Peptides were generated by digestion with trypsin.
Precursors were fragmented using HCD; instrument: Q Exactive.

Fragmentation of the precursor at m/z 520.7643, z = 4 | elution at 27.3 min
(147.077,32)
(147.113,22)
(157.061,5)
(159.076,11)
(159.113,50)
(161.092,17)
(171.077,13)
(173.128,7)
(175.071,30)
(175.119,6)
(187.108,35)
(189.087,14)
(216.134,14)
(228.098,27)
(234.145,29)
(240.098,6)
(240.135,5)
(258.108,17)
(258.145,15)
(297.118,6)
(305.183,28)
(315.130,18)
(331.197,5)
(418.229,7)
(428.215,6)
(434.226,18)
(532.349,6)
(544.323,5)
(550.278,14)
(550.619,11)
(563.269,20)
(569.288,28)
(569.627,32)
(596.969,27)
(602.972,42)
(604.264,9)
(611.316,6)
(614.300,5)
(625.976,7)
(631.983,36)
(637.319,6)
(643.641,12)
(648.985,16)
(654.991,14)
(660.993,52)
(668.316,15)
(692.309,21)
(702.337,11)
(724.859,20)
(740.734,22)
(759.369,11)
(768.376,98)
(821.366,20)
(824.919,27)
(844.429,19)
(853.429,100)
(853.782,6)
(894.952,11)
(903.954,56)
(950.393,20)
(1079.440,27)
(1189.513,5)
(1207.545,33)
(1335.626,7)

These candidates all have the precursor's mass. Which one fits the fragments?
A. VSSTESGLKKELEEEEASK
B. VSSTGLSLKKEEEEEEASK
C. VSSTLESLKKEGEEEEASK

B: VSSTGLSLKKEEEEEEASK.

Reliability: 99%
Annotated peaks:
853.429 → y15^2+
768.376 → y13^2+
903.954 → y16^2+
660.993 → y18^3+
159.113 → a2
602.972 → y16^3+
631.983 → y17^3+
187.108 → b2
1207.545 → y10
569.627 → y15^3+ M+1
147.077 → int(SS-CO)
175.071 → int(SS)
234.145 → y2
569.288 → y15^3+
305.183 → y3
824.919 → y14^2+
1079.440 → y9
147.113 → y1
692.309 → y6
950.393 → y8
724.859 → y12^2+
563.269 → y5
844.429 → y15-H2O^2+
434.226 → y4
161.092 → int(ST-CO)
668.316 → y11^2+
258.145 → int(KE)
550.278 → y14^3+
189.087 → int(ST)
216.134 → y2-H2O
171.077 → int(ST-H2O)
159.076 → int(TG)
759.369 → y13-H2O^2+
894.952 → y16-H2O^2+
1335.626 → y11
157.061 → int(SS-H2O)
240.135 → int(KE-H2O)